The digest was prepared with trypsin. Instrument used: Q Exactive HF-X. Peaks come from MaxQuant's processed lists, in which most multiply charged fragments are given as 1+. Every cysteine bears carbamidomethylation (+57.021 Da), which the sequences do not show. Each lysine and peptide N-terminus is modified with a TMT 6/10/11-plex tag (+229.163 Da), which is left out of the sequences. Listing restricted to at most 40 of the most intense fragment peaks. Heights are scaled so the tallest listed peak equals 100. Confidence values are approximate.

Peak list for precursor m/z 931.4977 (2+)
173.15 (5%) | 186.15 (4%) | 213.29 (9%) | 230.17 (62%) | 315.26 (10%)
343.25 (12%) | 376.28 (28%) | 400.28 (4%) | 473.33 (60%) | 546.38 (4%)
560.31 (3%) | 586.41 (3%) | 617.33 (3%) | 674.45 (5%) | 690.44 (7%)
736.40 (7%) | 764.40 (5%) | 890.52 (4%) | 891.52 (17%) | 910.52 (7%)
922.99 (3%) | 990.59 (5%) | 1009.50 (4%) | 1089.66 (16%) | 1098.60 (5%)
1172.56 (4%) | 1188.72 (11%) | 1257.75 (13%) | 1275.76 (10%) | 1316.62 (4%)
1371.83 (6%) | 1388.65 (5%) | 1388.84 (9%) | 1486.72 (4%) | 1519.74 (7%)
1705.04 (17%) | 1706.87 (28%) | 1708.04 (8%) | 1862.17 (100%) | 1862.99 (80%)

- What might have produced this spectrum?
  IGCGFSTGYGSAVK
Conf.: 99%
Competing matches: none in contention

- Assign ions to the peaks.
  376.28: y1; 546.38: y3; 690.44: y5; 910.52: y7; 1098.60: y9; 1519.74: y13; 343.25: b1; 400.28: b2; 560.31: b3; 617.33: b4; 764.40: b5; 1009.50: b8; 1172.56: b9; 1316.62: b11; 1486.72: b13; 315.26: a1; 736.40: a5; 922.99: prec-NH3 2+; 230.17: intact tag

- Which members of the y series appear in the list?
  y1, y3, y5, y7, y9 and y13.

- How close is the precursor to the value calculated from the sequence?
  Against the calculated m/z of 931.4978, the error is -0.1 ppm.